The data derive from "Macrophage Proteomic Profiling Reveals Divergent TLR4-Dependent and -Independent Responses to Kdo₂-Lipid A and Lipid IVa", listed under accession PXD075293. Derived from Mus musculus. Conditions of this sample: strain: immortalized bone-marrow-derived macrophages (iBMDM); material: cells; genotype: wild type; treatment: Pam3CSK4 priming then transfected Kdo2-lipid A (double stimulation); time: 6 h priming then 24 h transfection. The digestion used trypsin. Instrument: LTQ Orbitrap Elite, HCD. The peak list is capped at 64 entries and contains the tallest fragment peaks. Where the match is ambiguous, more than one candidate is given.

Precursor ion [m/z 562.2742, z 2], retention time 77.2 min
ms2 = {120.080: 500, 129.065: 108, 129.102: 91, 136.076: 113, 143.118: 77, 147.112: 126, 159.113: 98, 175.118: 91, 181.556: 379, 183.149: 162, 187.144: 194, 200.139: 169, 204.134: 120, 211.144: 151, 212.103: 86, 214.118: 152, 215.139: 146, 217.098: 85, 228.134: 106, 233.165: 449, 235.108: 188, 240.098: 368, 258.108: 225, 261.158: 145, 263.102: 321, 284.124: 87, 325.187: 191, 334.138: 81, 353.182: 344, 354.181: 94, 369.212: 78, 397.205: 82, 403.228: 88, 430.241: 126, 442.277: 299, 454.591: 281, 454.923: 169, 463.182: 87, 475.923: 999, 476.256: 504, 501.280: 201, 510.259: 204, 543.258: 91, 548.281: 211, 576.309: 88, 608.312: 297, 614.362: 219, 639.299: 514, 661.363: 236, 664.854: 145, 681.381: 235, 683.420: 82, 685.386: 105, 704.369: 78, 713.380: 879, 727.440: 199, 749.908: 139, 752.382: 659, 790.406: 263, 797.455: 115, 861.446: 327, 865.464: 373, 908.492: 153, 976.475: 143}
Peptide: FDAEISQWK
Reliability: high, 99%
Modifications: none
Monoisotopic mass: 1122.5346 Da
Matched intensity: 18%
Protein: E3 SUMO-protein ligase RanBP2 (Ranbp2, Q9ERU9)
Residues: 1882-1890
Organism: Mus musculus
Observed mass: 1122.534 Da
Fragment assignments: 120.08 [F immonium], 861.45 [y7], 263.10 [b2], 790.41 [y6], 661.36 [y5], 548.28 [y4], 235.11 [a2], 976.48 [y8], 147.11 [y1], 129.10 [y1-H2O], 463.18 [b4], 334.14 [b3]